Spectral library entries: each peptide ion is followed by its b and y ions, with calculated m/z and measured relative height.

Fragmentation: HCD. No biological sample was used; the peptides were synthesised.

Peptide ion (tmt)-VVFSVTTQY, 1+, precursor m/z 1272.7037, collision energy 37
310.14 (1)(y2)  329.24 (100)(b1)  428.31 (86)(b2)  575.38 (67)(b3)  662.41 (87)(b4)
761.48 (19)(b5)  862.52 (14)(b6)  963.57 (2)(b7)  1091.63 (1)(b8)

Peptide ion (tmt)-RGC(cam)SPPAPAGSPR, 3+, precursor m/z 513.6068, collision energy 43
175.12 (16)(y1)  193.64 (4)(b1 2+)  222.15 (6)(b2 2+)  272.17 (13)(y2)  292.66 (26)(y6 2+)
302.17 (9)(b3 2+)  328.18 (2)(y7 2+)  345.68 (23)(b4 2+)  359.20 (4)(y3)  386.27 (5)(b1)
394.21 (51)(b5 2+)  416.23 (25)(y4)  425.23 (6)(y9 2+)  442.73 (50)(b6 2+)  443.29 (7)(b2)
478.25 (31)(b7 2+)  487.26 (41)(y5)  526.78 (4)(b8 2+)  562.30 (7)(b9 2+)  584.32 (100)(y6)
590.81 (7)(b10 2+)  603.32 (4)(b3)  634.32 (2)(b11 2+)  655.35 (26)(y7)  690.36 (8)(b4)
752.40 (40)(y8)  849.46 (10)(y9)  884.46 (2)(b6)  936.49 (1)(y10)  955.50 (6)(b7)

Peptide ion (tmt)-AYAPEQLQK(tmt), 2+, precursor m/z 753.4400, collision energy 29
301.21 (24)(b1)  376.28 (28)(y1)  464.27 (41)(b2)  486.29 (4)(y6 2+)  504.33 (17)(y2)
535.31 (80)(b3)  617.42 (12)(y3)  745.48 (18)(y4)  761.40 (15)(b5)  889.46 (9)(b6)
971.57 (100)(y6)  1002.55 (14)(b7)  1042.61 (31)(y7)  1130.60 (13)(b8)  1205.67 (34)(y8)

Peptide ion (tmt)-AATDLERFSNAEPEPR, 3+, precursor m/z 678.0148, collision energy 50
175.12 (68)(y1)  272.17 (100)(y2)  301.21 (20)(b1)  372.24 (15)(b2)  401.21 (2)(y3)
473.29 (8)(b3)  493.78 (3)(b7 2+)  498.27 (21)(y4)  588.32 (68)(b4)  610.83 (2)(b9 2+)
627.31 (1)(y5)  667.85 (7)(b10 2+)  698.35 (2)(y6)  701.40 (13)(b5)  703.37 (1)(b11 2+)
812.39 (2)(y7)  830.45 (8)(b6)  899.42 (4)(y8)  1046.49 (3)(y9)

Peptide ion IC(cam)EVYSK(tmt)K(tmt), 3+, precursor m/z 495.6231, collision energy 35
274.12 (17)(b2)  367.27 (6)(y2 2+)  376.28 (24)(y1)  403.16 (8)(b3)  410.79 (25)(y3 2+)
492.32 (83)(y4 2+)  541.85 (64)(y5 2+)  606.37 (100)(y6 2+)  686.39 (47)(y7 2+)

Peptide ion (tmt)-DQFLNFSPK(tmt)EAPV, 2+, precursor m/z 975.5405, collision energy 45
215.14 (17)(y2)  345.20 (100)(b1)  473.26 (74)(b2)  620.32 (45)(b3)  733.41 (21)(b4)
768.43 (2)(b9 2+)  772.48 (2)(y5)  803.45 (3)(y12 2+)  832.96 (2)(b10 2+)  847.45 (27)(b5)
869.53 (6)(y6)  956.56 (1)(y7)  994.52 (6)(b6)  1081.55 (4)(b7)

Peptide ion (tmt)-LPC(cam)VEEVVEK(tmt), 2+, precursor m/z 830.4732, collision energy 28
343.25 (100)(b1)  376.28 (20)(y1)  505.32 (14)(y2)  600.34 (3)(b3)  604.39 (12)(y3)
659.35 (25)(y9 2+)  699.41 (4)(b4)  703.46 (8)(y4)  828.45 (6)(b5)  832.50 (9)(y5)
957.49 (5)(b6)  961.54 (6)(y6)  1056.56 (6)(b7)  1060.61 (3)(y7)  1155.63 (4)(b8)
1220.64 (3)(y8)  1284.67 (4)(b9)  1317.69 (57)(y9)